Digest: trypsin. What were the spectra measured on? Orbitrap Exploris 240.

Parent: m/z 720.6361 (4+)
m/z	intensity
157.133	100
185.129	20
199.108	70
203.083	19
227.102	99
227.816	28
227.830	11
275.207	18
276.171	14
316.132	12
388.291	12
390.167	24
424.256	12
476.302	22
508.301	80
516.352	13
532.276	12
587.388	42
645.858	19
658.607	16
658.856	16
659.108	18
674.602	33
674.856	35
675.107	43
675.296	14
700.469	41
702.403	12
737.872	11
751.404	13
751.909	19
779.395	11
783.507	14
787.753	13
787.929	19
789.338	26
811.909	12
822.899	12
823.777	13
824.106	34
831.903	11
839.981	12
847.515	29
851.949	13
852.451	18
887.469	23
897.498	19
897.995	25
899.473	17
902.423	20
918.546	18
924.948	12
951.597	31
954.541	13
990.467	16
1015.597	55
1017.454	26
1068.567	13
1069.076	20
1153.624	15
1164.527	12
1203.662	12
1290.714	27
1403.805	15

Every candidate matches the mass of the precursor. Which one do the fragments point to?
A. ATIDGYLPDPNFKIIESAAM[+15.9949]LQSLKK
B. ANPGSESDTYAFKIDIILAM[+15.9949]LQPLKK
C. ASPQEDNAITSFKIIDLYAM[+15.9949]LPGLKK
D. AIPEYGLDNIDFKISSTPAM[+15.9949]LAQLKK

Answer: D

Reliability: secure
Matched peaks: 275.207 y2; 388.291 y3; 516.352 y4; 587.388 y5; 700.469 y6; 847.515 y7; 424.256 y7++; 918.546 y8; 1015.597 y9; 508.301 y9++; 1203.662 y11; 1290.714 y12; 645.858 y12++; 1403.805 y13; 702.403 y13++; 839.981 y15++; 897.498 y16++; 1068.567 y19++; 1153.624 y21++; 823.777 y22+++; 674.602 y24++++; 185.129 b2; 783.507 y7-CH4SO; 951.597 y9-CH4SO; 476.302 y9-CH4SO++; 157.133 a2; 316.132 int. PAM[+15.9949]; 390.167 int. PEY; 675.296 int. PEYGLD; 674.856 y24++++ iso1; 675.107 y24++++ iso2; 824.106 y22+++ iso1; 897.995 y16++ iso1; 1069.076 y19++ iso1